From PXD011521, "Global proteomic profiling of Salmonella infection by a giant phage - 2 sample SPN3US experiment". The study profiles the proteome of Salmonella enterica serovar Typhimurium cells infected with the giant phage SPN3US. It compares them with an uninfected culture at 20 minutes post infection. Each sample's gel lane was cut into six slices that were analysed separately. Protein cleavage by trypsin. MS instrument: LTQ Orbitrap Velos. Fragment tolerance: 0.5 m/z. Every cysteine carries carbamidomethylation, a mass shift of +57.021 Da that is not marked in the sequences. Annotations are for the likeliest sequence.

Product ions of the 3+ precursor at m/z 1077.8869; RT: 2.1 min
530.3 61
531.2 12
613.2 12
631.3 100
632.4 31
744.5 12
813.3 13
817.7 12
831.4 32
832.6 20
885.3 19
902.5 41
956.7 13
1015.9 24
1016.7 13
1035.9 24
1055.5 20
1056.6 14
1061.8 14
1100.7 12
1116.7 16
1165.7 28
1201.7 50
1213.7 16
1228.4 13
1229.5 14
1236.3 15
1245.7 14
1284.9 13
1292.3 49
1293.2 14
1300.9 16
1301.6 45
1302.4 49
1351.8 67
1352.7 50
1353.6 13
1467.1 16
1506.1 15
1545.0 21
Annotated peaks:
m/z 530.3: y6
m/z 631.3: y7
m/z 744.5: y8
m/z 831.4: y9
m/z 902.5: y10
m/z 813.3: b7
m/z 1116.7: b10
m/z 1035.9: b19++
m/z 1165.7: b21++
m/z 1301.6: b24++
m/z 1351.8: b25++
m/z 613.2: y7-H2O
m/z 1292.3: b24-H2O++
m/z 1506.1: b29-H2O++
m/z 531.2: y6 iso1
m/z 632.4: y7 iso1
m/z 832.6: y9 iso1
Candidate: FFAQYGVTTTHFVPSMLAAFIASLTPASAGK
Confidence: probable
Bonds covered: 8 of 30 | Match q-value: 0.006